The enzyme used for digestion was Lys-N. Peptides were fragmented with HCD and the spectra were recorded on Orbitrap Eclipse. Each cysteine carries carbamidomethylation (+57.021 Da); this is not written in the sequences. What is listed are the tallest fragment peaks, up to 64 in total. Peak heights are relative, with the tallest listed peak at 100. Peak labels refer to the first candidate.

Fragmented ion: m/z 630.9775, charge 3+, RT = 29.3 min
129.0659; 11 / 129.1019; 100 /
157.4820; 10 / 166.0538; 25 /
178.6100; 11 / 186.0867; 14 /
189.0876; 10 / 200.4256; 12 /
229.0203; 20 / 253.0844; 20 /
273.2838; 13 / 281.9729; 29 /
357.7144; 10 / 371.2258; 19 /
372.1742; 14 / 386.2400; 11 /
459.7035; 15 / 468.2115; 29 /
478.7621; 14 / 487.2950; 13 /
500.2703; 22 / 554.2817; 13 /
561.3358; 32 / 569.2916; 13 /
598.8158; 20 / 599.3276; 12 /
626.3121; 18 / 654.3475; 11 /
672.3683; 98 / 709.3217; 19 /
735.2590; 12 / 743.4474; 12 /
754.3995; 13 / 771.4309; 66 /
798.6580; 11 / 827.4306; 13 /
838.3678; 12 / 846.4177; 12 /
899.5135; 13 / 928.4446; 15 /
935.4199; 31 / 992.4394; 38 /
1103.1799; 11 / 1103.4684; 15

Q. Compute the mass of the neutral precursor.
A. Neutral mass: 1889.911 Da; formula: (m/z − 1.00728) × 3.

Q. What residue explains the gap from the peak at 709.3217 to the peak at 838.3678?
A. The separation is 129.0461, consistent with glutamate (E) at residue mass 129.0426.

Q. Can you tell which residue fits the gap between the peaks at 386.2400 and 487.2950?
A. A residue mass of 101.0477, that of threonine (T), matches the observed gap of 101.0550.

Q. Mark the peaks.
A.
- y1, 166.0538
- y2, 253.0844
- y6, 709.3217
- y7, 838.3678
- y8, 935.4199
- y8^2+, 468.2115
- y9, 992.4394
- b4, 386.2400
- b5, 487.2950
- b7, 672.3683
- b8, 771.4309
- b10^2+, 478.7621
- y2-CH4SO, 189.0876
- y8-NH3^2+, 459.7035
- y9-CH4SO, 928.4446
- y10-NH3, 1103.4684
- a8, 743.4474
- GQ internal, 186.0867
- PEDKV internal, 569.2916

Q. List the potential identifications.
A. KGTVTGQVQGPEDKVNSM(ox) (0.99)

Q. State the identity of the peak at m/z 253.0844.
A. The ion observed at m/z 253.0844 is y2. It represents the last 2 residues (SM), charge 1+.